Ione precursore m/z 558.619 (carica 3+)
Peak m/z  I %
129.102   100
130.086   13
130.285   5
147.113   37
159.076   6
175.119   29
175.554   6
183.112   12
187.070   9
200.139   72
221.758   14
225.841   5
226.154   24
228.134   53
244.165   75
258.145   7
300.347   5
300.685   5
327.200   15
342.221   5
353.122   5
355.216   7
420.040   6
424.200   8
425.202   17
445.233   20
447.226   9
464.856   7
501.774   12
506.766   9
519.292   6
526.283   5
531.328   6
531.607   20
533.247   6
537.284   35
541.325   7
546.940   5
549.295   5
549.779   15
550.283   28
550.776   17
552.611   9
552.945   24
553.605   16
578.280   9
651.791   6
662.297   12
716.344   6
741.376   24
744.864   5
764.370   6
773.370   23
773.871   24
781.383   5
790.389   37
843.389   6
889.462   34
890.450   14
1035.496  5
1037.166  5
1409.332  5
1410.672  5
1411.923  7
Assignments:
147.113: y1 +K
244.165: y2 +P
519.292: y4 +M[Oxidation]K
781.383: y6 +FD
744.864: y12++
773.370: y13++ +G
447.226: b8++
578.280: b10++ +FD
651.791: b11++ +M[Oxidation]
764.370: b13++ +KP
129.102: y1-H2O
130.086: y1-NH3
226.154: y2-H2O
741.376: y13-CH4SO++
537.284: prec-CH4SO+++
552.611: prec-H2O+++
552.945: prec-NH3+++
773.871: y13++ M+1
Proposed peptide: KGEADRHVFDM[Oxidation]KPK
Posterior probability: 99%
Modified residues: oxidation on M11 | Formula: C72H116N22O22S | Theoretical neutral mass: 1672.8355 Da | Explained intensity: 42% | Bond coverage: 7 of 13 | Protein match: GTP-binding protein 4 (GTPBP4, Q9BZE4) | Position in protein: 606-619 | Protein's organism: Homo sapiens | Residues the ladder does not order: E3-V8, F9-D10

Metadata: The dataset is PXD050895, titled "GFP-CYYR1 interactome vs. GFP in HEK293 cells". Sample from Homo sapiens. Experimental condition: strain: HEK293; material: cell lysate; extract: GFP-Trap affinity pull-down. The digestion used trypsin. Tandem mass spectra were obtained on Q Exactive HF-X by means of HCD fragmentation.